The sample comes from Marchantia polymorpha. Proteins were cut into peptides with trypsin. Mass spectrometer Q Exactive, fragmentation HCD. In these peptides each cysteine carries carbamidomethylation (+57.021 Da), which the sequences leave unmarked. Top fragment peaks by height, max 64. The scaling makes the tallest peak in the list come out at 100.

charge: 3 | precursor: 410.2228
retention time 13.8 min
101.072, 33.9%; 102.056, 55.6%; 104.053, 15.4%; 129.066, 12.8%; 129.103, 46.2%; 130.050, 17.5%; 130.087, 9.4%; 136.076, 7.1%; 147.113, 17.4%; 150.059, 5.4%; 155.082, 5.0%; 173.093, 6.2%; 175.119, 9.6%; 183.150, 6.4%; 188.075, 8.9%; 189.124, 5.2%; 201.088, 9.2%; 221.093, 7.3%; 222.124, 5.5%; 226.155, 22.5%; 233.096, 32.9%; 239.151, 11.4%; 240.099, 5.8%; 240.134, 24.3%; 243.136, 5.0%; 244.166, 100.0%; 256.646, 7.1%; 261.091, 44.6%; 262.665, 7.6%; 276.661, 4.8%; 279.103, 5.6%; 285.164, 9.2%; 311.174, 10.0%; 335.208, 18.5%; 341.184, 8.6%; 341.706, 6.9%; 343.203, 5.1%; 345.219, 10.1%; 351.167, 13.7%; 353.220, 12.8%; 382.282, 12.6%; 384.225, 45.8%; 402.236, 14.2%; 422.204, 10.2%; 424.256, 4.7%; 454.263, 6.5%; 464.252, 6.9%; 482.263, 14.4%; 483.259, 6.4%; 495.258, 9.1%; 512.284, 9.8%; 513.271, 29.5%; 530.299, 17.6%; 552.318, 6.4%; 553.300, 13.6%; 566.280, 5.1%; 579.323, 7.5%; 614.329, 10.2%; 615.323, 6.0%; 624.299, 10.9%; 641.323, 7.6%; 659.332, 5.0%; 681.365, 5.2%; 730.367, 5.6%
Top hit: QKLEAEQGTPK 0.99
Formula: C52H89N15O19; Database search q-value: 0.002; Neutral mass: 1227.647 Da; Residues the ladder does not order: Q1-E4
Explained peaks:
244.166  y2
102.056  imm E
129.103  y1-H2O
384.225  y4-H2O
101.072  a1
513.271  y5-NH3
240.134  b2-NH3
226.155  y2-H2O
530.299  y5
147.113  y1
482.263  b4-NH3
402.236  y4
553.300  b5-NH3
353.220  b3-NH3
239.151  b2-H2O
345.219  y3
512.284  y5-H2O
130.087  y1-NH3
201.088  internal-EA
341.184  b6-H2O++
641.323  y6-H2O
256.646  y5-H2O++
552.318  b5-H2O
173.093  internal-EA-CO
730.367  y7
681.365  b6-H2O
659.332  y6
243.136  internal-LE
276.661  b5-H2O++